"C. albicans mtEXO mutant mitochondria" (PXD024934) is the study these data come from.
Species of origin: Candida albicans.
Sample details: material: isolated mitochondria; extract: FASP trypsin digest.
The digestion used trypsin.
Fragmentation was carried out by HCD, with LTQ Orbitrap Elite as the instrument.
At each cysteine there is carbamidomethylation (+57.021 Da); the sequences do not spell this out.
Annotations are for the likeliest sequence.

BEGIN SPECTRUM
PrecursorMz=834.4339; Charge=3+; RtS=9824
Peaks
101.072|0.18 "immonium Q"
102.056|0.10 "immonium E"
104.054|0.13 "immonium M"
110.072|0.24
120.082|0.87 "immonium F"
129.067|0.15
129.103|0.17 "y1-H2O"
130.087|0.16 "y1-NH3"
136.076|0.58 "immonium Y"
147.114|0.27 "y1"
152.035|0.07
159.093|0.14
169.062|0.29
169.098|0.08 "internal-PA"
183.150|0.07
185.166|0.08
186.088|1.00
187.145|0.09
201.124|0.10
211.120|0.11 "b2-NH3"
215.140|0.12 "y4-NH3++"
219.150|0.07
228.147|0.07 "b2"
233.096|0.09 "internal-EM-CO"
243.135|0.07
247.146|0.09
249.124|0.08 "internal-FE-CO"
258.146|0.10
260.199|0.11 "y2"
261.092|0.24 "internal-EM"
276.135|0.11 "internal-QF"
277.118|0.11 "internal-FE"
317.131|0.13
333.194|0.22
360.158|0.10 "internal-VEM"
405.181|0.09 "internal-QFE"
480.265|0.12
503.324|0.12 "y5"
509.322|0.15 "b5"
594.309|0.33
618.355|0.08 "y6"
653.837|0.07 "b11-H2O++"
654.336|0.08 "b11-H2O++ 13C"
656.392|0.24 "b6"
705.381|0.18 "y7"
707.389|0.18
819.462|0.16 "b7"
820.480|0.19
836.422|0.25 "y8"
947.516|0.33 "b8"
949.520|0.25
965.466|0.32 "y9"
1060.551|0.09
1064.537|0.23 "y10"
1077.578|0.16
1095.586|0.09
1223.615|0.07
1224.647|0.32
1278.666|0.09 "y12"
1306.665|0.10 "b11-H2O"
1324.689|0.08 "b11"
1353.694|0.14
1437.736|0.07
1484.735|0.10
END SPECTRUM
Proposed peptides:
* ARPAIFYQFETLVEMSDGSVIK [firm]
PTMs: none
Formula: C114H177N27O34S
Calculated monoisotopic mass: 2500.2672 Da
Error: +5.1 ppm
Explained intensity: 55%
Cleavages seen: 15 of 21
Source protein: Mitochondrial 54S ribosomal protein YmL36 (MRPL36, Q59YH5)
Protein positions: 54-75
Looks chimeric with: GQMEFQELINFWK (2+, m/z 835.41): b2 186.09, b3 317.13, y2 333.19, y3 480.27, y4 594.31, y5 707.39, y6 820.48, y7 949.52, y8 1077.58, y9 1224.65, y10 1353.69, y11 1484.74